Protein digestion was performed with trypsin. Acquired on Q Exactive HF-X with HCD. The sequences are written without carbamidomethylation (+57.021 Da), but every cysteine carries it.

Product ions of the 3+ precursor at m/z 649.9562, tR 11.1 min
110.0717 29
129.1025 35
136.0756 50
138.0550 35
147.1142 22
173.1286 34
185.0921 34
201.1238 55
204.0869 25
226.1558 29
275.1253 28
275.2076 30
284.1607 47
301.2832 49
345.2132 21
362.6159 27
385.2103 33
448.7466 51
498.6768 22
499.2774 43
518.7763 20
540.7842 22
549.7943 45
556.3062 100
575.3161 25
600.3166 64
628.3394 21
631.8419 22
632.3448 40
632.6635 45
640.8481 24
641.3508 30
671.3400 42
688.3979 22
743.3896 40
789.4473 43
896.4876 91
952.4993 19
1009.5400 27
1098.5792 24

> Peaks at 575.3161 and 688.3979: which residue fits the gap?
A gap of 113.0818 fits leucine or isoleucine (L/I), residue mass 113.0841.

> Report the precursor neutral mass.
First m/z − 1.00728, then × 3: 1946.847 Da.

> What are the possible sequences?
HHCECSQGYTLNADKK
ID confidence: 99%

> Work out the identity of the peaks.
110.0717: imm. H, 129.1025: y1-H2O, 136.0756: imm. Y, 147.1142: y1, 275.1253: b2, 275.2076: y2, 362.6159: b5++, 498.6768: b8++, 575.3161: y5, 688.3979: y6, 789.4473: y7, 952.4993: y8, 1009.5400: y9

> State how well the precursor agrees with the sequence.
The error is +5.4 ppm relative to the theoretical m/z of 649.9527.

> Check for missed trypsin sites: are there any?
Cleavage did not occur after K15; the total is 1.

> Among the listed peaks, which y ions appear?
y1, y2, y5, y6, y7, y8 and y9.

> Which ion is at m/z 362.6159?
m/z 362.6159 is due to b5++, that is, the first 5 residues (HHCEC), charge 2+.